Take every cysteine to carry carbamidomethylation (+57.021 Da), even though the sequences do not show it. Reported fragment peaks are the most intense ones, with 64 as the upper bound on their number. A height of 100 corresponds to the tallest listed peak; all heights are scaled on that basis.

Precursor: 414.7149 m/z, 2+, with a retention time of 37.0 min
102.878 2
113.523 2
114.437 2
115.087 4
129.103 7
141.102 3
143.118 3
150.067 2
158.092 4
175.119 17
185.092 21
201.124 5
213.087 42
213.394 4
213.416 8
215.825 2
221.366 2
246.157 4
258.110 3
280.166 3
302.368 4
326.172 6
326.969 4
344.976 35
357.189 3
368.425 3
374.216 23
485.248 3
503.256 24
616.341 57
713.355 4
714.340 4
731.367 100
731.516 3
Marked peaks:
m/z 175.119: y1 +R
m/z 246.157: y2 +A
m/z 374.216: y3 +Q
m/z 503.256: y4 +E
m/z 616.341: y5 +L
m/z 731.367: y6 +D
m/z 213.087: b2 +PD
m/z 326.172: b3 +L
m/z 158.092: y1-NH3
m/z 357.189: y3-NH3
m/z 485.248: y4-H2O
m/z 713.355: y6-H2O
m/z 714.340: y6-NH3
m/z 185.092: a2
m/z 258.110: internal EQ
Proposed peptide: PDLEQAR (confidence 99%)
Modifications: none
Molecular formula: C34H57N11O13
Backbone bonds with an ion: 6 of 6
Protein: Mitochondrial 2-methylisocitrate lyase ICL2 (ICL2, Q12031)
Protein positions: 435-441
Species: Saccharomyces cerevisiae
Cleavage: one end was not made by the enzyme

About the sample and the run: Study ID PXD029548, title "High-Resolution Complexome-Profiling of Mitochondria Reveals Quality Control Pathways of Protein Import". Derived from Saccharomyces cerevisiae. Mitochondria (1 mg) isolated by differential centrifugation, solubilised in 1% digitonin, separated by blue native gradient PAGE, cryo-sliced (300 µm); slices digested and analysed by LC-MS/MS on an Orbitrap Exploris 480. Recorded for this sample: material: isolated mitochondria; extract: digitonin-solubilised protein complexes, blue native gel slice; fraction: gel slice 113. For digestion, trypsin was used. Instrument: Orbitrap Exploris 480.